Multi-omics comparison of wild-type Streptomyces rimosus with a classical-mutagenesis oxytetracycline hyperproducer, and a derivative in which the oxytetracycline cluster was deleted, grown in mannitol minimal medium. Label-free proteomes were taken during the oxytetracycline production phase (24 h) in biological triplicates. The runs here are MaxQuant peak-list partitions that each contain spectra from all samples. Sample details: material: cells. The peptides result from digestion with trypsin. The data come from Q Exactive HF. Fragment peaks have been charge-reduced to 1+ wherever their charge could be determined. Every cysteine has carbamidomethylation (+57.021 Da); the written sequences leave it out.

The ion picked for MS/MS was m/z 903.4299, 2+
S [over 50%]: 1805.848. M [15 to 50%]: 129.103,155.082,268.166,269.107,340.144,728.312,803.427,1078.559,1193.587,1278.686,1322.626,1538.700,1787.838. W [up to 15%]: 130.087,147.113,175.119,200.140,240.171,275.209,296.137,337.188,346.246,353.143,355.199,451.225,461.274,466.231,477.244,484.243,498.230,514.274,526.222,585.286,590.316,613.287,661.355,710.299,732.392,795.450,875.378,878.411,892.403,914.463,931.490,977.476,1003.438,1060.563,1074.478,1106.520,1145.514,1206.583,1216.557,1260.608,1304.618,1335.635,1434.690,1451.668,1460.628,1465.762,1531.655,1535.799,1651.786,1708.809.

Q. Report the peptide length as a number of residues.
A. 17 residues.

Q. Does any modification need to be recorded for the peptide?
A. Nope.

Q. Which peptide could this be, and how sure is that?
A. PGLSEEDFQAAAEDAKK - high

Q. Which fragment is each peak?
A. 129.103 (y1-H2O) | 130.087 (y1-NH3) | 147.113 (y1) | 155.082 (b2) | 200.140 (AK internal) | 240.171 (a3) | 268.166 (b3) | 275.209 (y2) | 337.188 (b4-H2O) | 346.246 (y3) | 355.199 (b4) | 461.274 (y4) | 466.231 (b5-H2O) | 484.243 (b5) | 585.286 (a6) | 590.316 (y5) | 613.287 (b6) | 661.355 (y6) | 710.299 (b7-H2O) | 728.312 (b7) | 732.392 (y7) | 803.427 (y8) | 875.378 (b8) | 914.463 (y9-NH3) | 931.490 (y9) | 1003.438 (b9) | 1074.478 (b10) | 1078.559 (y10) | 1145.514 (b11) | 1193.587 (y11) | 1216.557 (b12) | 1304.618 (y12-H2O) | 1322.626 (y12) | 1451.668 (y13) | 1460.628 (b14) | 1531.655 (b15) | 1538.700 (y14) | 1651.786 (y15) | 1708.809 (y16)

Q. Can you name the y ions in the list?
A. y1, y2, y3, y4, y5, y6, y7, y8, y9, y10, y11, y12, y13, y14, y15 and y16.

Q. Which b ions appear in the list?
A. b2, b3, b4, b5, b6, b7, b8, b9, b10, b11, b12, b14 and b15.